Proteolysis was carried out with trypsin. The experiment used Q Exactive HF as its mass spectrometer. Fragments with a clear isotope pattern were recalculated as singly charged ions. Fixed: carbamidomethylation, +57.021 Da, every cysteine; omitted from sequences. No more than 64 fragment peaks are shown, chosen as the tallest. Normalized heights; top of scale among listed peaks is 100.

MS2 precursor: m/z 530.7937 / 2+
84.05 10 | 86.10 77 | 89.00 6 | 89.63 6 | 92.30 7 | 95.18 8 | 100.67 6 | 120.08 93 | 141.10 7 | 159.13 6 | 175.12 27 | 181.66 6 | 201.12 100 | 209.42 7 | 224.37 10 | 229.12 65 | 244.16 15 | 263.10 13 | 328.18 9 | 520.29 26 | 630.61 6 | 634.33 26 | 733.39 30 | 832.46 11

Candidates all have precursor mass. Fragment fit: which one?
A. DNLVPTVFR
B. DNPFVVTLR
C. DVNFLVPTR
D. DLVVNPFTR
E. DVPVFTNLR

Candidate D: DLVVNPFTR.

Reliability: 0.99
Fragment ions: 86.10 -> immonium L/I, 120.08 -> immonium F, 175.12 -> y1, 201.12 -> a2, 229.12 -> b2, 328.18 -> b3, 520.29 -> y4, 634.33 -> y5, 733.39 -> y6, 832.46 -> y7